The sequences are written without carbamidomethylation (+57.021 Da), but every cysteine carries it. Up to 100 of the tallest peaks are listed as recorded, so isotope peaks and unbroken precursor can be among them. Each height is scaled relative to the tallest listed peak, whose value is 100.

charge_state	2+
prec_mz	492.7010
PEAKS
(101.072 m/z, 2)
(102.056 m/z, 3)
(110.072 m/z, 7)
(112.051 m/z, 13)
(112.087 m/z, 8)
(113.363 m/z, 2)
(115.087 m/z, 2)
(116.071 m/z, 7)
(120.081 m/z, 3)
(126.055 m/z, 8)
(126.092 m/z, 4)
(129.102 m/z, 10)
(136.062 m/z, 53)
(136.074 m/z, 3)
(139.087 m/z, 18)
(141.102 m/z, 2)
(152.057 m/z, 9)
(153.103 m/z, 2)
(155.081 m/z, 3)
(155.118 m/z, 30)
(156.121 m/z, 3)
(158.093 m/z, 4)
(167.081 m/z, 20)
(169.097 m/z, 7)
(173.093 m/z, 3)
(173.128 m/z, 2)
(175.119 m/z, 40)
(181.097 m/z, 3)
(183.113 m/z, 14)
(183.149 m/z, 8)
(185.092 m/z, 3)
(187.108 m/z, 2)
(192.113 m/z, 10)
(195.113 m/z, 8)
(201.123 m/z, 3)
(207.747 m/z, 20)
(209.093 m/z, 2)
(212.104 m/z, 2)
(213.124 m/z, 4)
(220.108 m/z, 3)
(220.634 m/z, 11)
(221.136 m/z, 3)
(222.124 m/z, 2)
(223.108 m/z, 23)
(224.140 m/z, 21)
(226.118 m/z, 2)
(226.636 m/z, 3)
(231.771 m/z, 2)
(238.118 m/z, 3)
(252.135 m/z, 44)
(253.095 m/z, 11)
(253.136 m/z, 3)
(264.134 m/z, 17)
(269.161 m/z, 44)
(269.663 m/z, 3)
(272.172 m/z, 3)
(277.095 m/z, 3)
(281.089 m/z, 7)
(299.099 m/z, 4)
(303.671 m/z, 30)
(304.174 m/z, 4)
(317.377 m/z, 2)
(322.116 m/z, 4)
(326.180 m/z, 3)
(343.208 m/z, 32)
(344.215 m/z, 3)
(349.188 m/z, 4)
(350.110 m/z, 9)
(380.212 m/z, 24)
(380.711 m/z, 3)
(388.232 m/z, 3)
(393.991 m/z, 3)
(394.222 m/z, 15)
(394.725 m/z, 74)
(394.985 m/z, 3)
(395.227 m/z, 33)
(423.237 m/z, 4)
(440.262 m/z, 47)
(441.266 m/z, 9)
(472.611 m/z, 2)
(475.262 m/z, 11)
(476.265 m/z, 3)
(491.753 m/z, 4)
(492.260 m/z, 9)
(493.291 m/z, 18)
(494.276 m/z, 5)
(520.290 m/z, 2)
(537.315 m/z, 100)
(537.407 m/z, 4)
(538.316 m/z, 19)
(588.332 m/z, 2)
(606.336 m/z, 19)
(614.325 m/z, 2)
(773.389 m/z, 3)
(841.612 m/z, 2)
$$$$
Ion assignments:
* 112.087 = imm R-NH3
* 158.093 = y1-NH3
* 175.119 = y1
* 183.113 = b2-H3PO4
* 220.634 = y4 2+
* 221.136 = y4 2+ 13C
* 253.095 = a2
* 269.161 = y5 2+
* 269.663 = y5 2+ 13C
* 281.089 = b2
* 303.671 = y6-H3PO4 2+
* 304.174 = y6-H3PO4 2+ 13C
* 326.180 = y3-NH3
* 343.208 = y3
* 344.215 = y3 13C
* 350.110 = b3-H3PO4
* 423.237 = y4-NH3
* 440.262 = y4
* 441.266 = y4 13C
* 520.290 = y5-NH3
* 537.315 = y5
* 538.316 = y5 13C
* 606.336 = y6-H3PO4
Top hit: S(+79.97)LS(+79.97)PPPAR
Posterior probability: 99%
Runners-up: none
Modified residues: phosphorylation on S1 and phosphorylation on S3
Elemental formula: C36H63N11O17P2
Theoretical neutral mass: 983.3879 Da
Matched intensity: 40%
Backbone bonds with an ion: 5 of 7
From protein: RRM domain-containing protein (NCU09901, Q7S0E6)
Organism: Neurospora crassa
Precursor neutral mass: 983.387 Da
Order not fixed by the main ion series: S1-L2, P6-A7

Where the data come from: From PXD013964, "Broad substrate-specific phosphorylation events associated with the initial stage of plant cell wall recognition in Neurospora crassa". Organism of origin: Neurospora crassa. Protein digestion was performed with trypsin. Data were collected on Q Exactive.